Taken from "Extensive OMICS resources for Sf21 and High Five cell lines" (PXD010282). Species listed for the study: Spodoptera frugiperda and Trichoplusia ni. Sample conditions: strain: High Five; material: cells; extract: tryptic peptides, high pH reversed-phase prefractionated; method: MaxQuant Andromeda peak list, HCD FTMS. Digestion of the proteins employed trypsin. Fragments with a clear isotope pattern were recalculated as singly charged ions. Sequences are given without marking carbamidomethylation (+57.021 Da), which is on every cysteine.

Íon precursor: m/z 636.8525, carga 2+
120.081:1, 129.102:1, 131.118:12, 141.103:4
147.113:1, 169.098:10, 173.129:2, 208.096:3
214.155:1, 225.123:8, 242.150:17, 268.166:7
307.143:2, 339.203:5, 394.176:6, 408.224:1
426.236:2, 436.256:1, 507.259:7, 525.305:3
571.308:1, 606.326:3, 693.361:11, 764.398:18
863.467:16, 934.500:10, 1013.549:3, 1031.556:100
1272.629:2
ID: LQPAVASVLSCK
Posterior probability: 0.99
Modified residues: only the fixed ones; Molecular formula: C55H97N15O17S; Theoretical neutral mass: 1271.6908 Da; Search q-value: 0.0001; Order not fixed by the main ion series: L1-Q2
Assignments: 147.113 -> y1+, 307.143 -> y2+, 394.176 -> y3+, 507.259 -> y4+, 606.326 -> y5+, 693.361 -> y6+, 764.398 -> y7+, 863.467 -> y8+, 934.500 -> y9+, 1031.556 -> y10+, 242.150 -> b2+, 339.203 -> b3+, 129.102 -> y1-H2O+, 1013.549 -> y10-H2O+, 571.308 -> y11-H2O++, 225.123 -> b2-NH3+, 214.155 -> a2+, 141.103 -> int(PA-CO), 169.098 -> int(PA), 268.166 -> int(PAV), 426.236 -> int(PAVAS), 525.305 -> int(PAVASV)